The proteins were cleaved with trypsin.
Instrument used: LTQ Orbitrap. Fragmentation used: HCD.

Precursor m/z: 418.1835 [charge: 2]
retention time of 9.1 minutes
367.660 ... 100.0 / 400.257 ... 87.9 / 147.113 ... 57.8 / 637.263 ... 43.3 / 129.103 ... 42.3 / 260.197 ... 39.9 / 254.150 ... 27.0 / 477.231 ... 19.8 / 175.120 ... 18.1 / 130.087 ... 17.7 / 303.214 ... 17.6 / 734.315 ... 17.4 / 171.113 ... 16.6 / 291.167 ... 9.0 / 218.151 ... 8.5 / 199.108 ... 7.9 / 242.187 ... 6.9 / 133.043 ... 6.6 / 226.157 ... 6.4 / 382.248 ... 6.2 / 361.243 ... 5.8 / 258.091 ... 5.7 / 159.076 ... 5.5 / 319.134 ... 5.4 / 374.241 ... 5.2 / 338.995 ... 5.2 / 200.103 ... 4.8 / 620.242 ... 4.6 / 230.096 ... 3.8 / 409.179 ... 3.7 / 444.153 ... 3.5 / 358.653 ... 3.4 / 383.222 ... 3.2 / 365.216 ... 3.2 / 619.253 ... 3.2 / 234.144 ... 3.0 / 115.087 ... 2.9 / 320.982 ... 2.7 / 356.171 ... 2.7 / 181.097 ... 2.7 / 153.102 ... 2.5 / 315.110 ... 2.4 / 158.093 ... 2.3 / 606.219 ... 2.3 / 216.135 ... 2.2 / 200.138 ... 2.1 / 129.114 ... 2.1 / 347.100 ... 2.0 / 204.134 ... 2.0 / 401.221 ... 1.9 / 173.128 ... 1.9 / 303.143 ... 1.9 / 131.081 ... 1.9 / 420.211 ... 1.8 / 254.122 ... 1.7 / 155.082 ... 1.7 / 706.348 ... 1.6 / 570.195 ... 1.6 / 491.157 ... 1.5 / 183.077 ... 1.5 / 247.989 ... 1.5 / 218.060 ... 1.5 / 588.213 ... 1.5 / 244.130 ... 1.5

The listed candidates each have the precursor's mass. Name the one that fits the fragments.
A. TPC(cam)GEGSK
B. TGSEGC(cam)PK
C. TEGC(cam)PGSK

Best fit: A

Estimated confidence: 99%
Matched peaks: 129.10 y(1)-H2O | 130.09 y(1)-NH3 | 133.04 C(cam) immonium | 147.11 y(1) | 171.11 a(2) | 181.10 b(2)-H2O | 199.11 b(2) | 216.14 y(2)-H2O | 218.06 int C(cam)G | 230.10 int PC(cam)-CO | 234.14 y(2) | 258.09 int PC(cam) | 291.17 y(3) | 315.11 int PC(cam)G | 319.13 y(6)^2 | 347.10 int C(cam)GE | 358.65 y(7)-H2O^2 | 367.66 y(7)^2 | 409.18 p-H2O^2 | 420.21 y(4) | 444.15 int PC(cam)GE | 477.23 y(5) | 588.21 int PC(cam)GEGS | 619.25 y(6)-H2O | 620.24 y(6)-NH3 | 637.26 y(6) | 734.32 y(7)